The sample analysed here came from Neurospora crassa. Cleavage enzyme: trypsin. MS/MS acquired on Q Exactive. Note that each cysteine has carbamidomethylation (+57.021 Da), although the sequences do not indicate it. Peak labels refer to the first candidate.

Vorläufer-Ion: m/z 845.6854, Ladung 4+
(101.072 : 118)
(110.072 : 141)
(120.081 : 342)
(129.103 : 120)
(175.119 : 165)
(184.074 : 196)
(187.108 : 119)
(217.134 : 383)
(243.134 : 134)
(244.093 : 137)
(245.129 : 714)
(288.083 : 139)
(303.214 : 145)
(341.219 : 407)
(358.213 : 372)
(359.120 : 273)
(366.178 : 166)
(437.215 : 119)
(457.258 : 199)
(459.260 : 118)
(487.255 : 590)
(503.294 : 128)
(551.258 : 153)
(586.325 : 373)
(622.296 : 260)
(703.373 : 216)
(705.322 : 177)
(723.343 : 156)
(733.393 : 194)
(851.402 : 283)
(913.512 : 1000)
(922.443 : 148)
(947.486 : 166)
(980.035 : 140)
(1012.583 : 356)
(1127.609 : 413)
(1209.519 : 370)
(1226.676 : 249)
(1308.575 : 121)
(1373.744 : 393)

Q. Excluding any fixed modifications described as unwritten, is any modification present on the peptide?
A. No modifications to list.

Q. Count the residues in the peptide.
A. Length: 31 residues.

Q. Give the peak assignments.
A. {"y1 +R": 175.119, "y2 +K": 303.214, "y4 +AE": 503.294, "y6 +AE": 703.373, "y8 +PL": 913.512, "y8^2": 457.258, "y9 +V": 1012.583, "y10 +D": 1127.609, "y11 +V": 1226.676, "y12 +F": 1373.744, "y17^2": 980.035, "b3 +DLH": 366.178, "b4 +A": 437.215, "b5 +N": 551.258, "b6 +A": 622.296, "b7 +T": 723.343, "b8 +Q": 851.402, "b9 +A": 922.443, "b12 +GDD": 1209.519, "b13 +V": 1308.575, "int(PF-CO)": 217.134, "int(IE)": 243.134, "int(AGD)": 244.093, "int(PF)": 245.129, "int(GDD)": 288.083, "int(LPF)": 358.213, "int(AGDD)": 359.120, "int(PFIE)": 487.255, "int(PFIEV)": 586.325, "int(PFIEVF)": 733.393, "Q immonium": 101.072, "H immonium": 110.072, "F immonium": 120.081}

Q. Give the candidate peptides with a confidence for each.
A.
- DLHANATQAGDDVLPFIEVFVDVPLAEAEKR: 0.99

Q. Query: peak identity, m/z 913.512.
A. That peak, m/z 913.512, is y8: the last 8 residues (PLAEAEKR), charge 1+.

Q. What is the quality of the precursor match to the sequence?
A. Against the calculated m/z of 845.6847, the error is +0.9 ppm.

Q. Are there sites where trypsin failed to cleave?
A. No cut occurred after K30, so the count is 1.

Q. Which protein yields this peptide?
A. Adenylyl-sulfate kinase (NCU09896, Q7S203), residues 116 to 146.